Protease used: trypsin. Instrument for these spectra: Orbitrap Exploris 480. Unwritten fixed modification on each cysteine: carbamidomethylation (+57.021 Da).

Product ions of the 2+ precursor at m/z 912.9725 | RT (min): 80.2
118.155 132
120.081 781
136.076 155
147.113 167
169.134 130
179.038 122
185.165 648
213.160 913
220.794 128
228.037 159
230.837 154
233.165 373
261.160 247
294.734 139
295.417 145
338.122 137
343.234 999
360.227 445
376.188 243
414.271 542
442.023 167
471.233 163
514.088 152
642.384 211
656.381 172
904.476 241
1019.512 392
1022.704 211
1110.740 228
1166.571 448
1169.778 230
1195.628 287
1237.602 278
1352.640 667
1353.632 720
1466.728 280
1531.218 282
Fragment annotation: 147.113 = y1+ +K | 343.234 = y3+ +PV | 414.271 = y4+ +A | 904.476 = y8+ | 1019.512 = y9+ +N(+0.98) | 1166.571 = y10+ +F | 1237.602 = y11+ +A | 1352.640 = y12+ +D | 213.160 = b2+ +VL | 360.227 = b3+ +F | 185.165 = a2+ | 233.165 = internal-LF-CO | 261.160 = internal-LF | 376.188 = internal-FID | 120.081 = immonium F
Proposed peptide: VLFIDAFN(+0.98)FEDVAPVK
Estimated probability: 0.98
Modified residues: deamidation on N8
Chemical formula: C88H129N17O25
Matched intensity: 62%
Bonds covered: 10 of 15
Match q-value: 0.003
Neutral mass: 1823.930 Da